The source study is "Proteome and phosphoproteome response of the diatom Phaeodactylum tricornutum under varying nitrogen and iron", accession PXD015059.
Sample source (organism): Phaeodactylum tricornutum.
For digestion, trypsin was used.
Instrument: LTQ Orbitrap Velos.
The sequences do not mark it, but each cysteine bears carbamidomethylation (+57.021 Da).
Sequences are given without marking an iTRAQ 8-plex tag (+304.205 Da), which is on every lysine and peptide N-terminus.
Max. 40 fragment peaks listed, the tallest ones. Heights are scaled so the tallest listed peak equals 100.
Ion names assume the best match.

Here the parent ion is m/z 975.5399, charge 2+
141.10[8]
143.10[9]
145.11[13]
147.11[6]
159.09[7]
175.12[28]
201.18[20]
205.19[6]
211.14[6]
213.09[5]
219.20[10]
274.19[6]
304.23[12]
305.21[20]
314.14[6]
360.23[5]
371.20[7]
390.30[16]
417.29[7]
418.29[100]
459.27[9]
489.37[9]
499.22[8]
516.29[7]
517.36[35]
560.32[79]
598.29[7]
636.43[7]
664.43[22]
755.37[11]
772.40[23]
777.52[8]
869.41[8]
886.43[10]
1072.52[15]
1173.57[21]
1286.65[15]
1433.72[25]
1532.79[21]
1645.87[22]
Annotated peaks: 159.09 [imm W], 175.12 [y_1], 213.09 [internal PD], 274.19 [y_2], 314.14 [internal PDT], 360.23 [internal VFI], 371.20 [y_3-NH3], 390.30 [a_1], 418.29 [b_1], 459.27 [y_4], 489.37 [a_2], 499.22 [internal PDTAN], 517.36 [b_2], 560.32 [y_5], 598.29 [internal PDTANV], 636.43 [a_3], 664.43 [b_3], 755.37 [y_7-NH3], 772.40 [y_7], 777.52 [b_4], 869.41 [y_8-NH3], 886.43 [y_8], 1072.52 [y_9], 1173.57 [y_10], 1286.65 [y_11], 1433.72 [y_12], 1532.79 [y_13]
Ranking:
1. LVFITWNPDTANVR 99%
Mods: only the fixed ones; Matched intensity: 78%; Backbone bonds with an ion: 11 of 13; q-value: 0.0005; Protein: ADF-H domain-containing protein (PTTT1_LOCUS20710, A0A8J9S638); Residues: 65-78; Protein's organism: Phaeodactylum tricornutum; Measured neutral mass: 1949.065 Da; Residues the ladder does not order: P8-D9, A11-N12